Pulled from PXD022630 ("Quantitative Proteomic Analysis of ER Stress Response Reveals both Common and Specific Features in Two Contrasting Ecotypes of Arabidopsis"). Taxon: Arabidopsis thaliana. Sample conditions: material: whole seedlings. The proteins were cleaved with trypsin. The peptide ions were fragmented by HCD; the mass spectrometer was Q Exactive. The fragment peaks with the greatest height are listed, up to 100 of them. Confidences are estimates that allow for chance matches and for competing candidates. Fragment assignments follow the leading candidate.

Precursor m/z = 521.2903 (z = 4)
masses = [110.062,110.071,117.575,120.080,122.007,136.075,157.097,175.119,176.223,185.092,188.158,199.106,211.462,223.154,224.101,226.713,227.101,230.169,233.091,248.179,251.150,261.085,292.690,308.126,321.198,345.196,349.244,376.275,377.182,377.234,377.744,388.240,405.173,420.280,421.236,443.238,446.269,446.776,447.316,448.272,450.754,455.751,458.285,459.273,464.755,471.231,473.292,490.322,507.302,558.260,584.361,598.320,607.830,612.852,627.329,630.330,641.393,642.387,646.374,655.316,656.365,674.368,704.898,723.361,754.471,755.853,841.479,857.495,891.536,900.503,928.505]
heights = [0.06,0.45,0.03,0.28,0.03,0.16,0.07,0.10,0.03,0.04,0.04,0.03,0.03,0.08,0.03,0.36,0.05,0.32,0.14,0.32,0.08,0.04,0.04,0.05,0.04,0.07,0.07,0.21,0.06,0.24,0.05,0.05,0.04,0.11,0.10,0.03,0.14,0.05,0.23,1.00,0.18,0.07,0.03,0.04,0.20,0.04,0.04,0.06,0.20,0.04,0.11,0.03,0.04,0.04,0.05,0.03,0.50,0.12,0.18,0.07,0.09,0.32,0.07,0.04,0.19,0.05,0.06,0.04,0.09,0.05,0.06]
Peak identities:
m/z 376.275: y1
m/z 447.316: y2
m/z 584.361: y3
m/z 292.690: y3(2+)
m/z 641.393: y4
m/z 321.198: y4(2+)
m/z 754.471: y5
m/z 377.744: y5(2+)
m/z 891.536: y6
m/z 446.269: y6(2+)
m/z 612.852: y9(2+)
m/z 656.365: y10(2+)
m/z 704.898: y11(2+)
m/z 377.234: b1
m/z 448.272: b2
m/z 674.368: b4
m/z 349.244: a1
m/z 420.280: a2
m/z 646.374: a4
m/z 157.097: int PS-CO
m/z 185.092: int PS
m/z 199.106: int PE-CO
m/z 223.154: int LH-CO
m/z 227.101: int PE
m/z 251.150: int LH
m/z 308.126: int SGY
m/z 405.173: int PSGY
m/z 471.231: int GYLH
m/z 655.316: int PSGYLH
m/z 110.071: Imm-H
m/z 120.080: Imm-F
m/z 136.075: Imm-Y
m/z 230.169: tag ion
m/z 446.776: y6(2+) iso1
m/z 642.387: y4 iso1
Top hit: (+229.16)-FAPEPSGYLHIGHAK(+229.16)
Probability: 0.99
Observed mass: 2081.132 Da